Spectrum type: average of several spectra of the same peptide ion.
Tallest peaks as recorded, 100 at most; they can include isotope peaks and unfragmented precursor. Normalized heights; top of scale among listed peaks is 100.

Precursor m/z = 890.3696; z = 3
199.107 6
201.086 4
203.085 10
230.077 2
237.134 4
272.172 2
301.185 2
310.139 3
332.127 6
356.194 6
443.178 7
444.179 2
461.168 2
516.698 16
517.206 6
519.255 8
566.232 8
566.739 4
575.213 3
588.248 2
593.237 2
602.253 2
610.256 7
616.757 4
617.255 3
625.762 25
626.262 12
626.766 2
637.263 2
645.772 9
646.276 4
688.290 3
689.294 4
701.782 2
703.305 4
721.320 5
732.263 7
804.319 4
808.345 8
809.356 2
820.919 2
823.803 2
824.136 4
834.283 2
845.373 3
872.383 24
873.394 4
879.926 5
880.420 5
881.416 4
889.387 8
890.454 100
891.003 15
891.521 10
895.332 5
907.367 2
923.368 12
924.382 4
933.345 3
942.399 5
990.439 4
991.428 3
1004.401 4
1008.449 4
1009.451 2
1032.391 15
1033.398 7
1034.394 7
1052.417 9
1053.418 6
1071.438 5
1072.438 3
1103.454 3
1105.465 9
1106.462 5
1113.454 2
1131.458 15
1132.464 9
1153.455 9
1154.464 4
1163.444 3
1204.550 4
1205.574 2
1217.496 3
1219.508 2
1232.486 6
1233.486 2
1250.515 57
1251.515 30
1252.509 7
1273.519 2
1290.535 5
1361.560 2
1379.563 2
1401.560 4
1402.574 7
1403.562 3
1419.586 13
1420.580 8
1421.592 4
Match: MAEENKWTDNAEPTEDSSDYHVT - 99%
Intensity explained: 52% | Backbone bonds with an ion: 17 of 22 | Protein match: Translation initiation factor IF-2 (infB, P0A705) | Location: 209-231 | Order taken from the database: M1-A2, W7-T8, S18-D19, H21-T23
Identified fragments: y3 = 356.194 | y4 = 519.255 | y6 = 721.320 | y7 = 808.345 | y8 = 923.368 | y9 = 1052.417 | y10 = 1153.455 | y11 = 1250.515 | y11²⁺ = 625.762 | y12 = 1379.563 | b2 = 203.085 | b3 = 332.127 | b4 = 461.168 | b5 = 575.213 | b6 = 703.305 | b8 = 990.439 | b9 = 1105.465 | b10 = 1219.508 | b10²⁺ = 610.256 | b11 = 1290.535 | b11²⁺ = 645.772 | b12 = 1419.586 | y11-H2O = 1232.486 | y11-H2O²⁺ = 616.757 | y12-H2O = 1361.560 | b11-NH3 = 1273.519 | b11-NH3²⁺ = 637.263 | b12-H2O = 1401.560 | b12-NH3 = 1402.574 | b12-NH3²⁺ = 701.782 | b21-NH3²⁺ = 1217.496 | internal PT = 199.107 | internal AE = 201.086 | internal DN = 230.077 | internal HV = 237.134 | internal PTED = 443.178 | internal AEEN = 444.179 | internal WTDN = 517.206 | y11-H2O²⁺ M+1 = 617.255 | y11²⁺ M+1 = 626.262 | y11²⁺ M+2 = 626.766 | b11²⁺ M+1 = 646.276 | y7 M+1 = 809.356 | y8 M+1 = 924.382 | b8 M+1 = 991.428 | y9 M+1 = 1053.418 | b9 M+1 = 1106.462 | y10 M+1 = 1154.464 | y11-H2O M+1 = 1233.486 | y11 M+1 = 1251.515 | y11 M+2 = 1252.509 | b12-NH3 M+1 = 1403.562 | b12 M+1 = 1420.580 | b12 M+2 = 1421.592

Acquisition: Derived from Escherichia coli. Fragmentation technique: HCD.